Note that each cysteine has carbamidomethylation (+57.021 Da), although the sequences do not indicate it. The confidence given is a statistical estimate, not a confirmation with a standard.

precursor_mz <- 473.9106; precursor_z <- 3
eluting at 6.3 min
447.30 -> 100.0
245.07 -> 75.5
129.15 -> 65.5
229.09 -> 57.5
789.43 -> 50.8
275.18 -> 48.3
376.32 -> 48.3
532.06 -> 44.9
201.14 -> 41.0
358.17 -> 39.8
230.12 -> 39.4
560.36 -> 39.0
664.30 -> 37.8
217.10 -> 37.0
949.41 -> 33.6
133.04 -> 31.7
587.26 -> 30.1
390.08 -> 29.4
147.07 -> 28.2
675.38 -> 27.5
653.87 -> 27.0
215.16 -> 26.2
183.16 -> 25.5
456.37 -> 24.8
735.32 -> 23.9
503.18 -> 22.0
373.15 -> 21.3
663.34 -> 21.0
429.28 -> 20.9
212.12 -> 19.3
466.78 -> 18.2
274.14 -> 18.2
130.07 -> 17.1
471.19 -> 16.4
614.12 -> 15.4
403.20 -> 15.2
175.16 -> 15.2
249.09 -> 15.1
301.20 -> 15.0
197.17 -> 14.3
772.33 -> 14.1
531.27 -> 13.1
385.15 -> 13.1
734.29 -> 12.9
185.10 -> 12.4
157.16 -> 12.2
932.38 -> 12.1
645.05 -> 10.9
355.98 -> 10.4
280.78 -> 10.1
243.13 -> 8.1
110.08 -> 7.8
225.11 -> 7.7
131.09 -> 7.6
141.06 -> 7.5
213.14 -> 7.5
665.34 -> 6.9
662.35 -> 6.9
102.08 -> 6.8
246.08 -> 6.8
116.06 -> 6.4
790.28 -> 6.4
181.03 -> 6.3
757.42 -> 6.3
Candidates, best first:
1) LDELCNDIATKK	99%
Modified residues: only the fixed ones | Calculated monoisotopic mass: 1418.7075 Da | Precursor error: +1.7 ppm | Explained intensity: 48% | Backbone bonds with an ion: 11 of 11 | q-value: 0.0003 | Measured neutral mass: 1418.710 Da | Stretches of unproven order: none
Annotation:
147.07	y1
275.18	y2
376.32	y3
447.30	y4
560.36	y5
280.78	y5^2
675.38	y6
789.43	y7
949.41	y8
532.06	y9^2
653.87	y11^2
229.09	b2
358.17	b3
471.19	b4
373.15	b6^2
129.15	y1-H2O
429.28	y4-H2O
201.14	a2
790.28	y7 M+1

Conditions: Enzyme: trypsin. Acquired on Orbitrap Fusion Lumos. Fragments were measured at unit resolution, so match them within 0.5 m/z.